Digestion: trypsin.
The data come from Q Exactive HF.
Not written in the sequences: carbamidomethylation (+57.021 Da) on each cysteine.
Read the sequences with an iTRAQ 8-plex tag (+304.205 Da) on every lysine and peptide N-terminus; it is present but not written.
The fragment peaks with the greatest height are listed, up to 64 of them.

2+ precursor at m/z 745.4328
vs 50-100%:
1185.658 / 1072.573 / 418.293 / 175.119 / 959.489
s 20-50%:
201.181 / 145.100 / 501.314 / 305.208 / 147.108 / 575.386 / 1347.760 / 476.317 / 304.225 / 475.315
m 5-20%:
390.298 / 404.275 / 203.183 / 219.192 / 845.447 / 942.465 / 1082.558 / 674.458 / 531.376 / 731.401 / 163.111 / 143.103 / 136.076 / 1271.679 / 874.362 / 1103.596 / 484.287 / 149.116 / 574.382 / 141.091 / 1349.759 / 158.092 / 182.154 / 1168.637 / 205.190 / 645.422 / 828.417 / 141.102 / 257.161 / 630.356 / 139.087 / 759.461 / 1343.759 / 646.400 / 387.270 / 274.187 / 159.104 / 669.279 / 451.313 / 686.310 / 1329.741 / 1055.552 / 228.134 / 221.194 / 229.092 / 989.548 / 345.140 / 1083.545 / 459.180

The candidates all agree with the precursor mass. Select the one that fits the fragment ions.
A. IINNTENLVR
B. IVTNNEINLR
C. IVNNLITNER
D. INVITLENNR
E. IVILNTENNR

A = IINNTENLVR. b and y ions matched: 15 for A, 3 for B, 3 for C, 3 for D and 3 for E.

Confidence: almost certain
Peak annotations:
158.092: y1-NH3
175.119: y1
228.134: int IN
229.092: int NN
257.161: y2-NH3
274.187: y2
345.140: int NTE
387.270: y3
390.298: a1
418.293: b1
459.180: int NNTE
484.287: y4-NH3
501.314: y4
531.376: b2
630.356: y5
645.422: b3
731.401: y6
759.461: b4
828.417: y7-NH3
845.447: y7
942.465: y8-NH3
959.489: y8
989.548: b6
1055.552: y9-NH3
1072.573: y9
1103.596: b7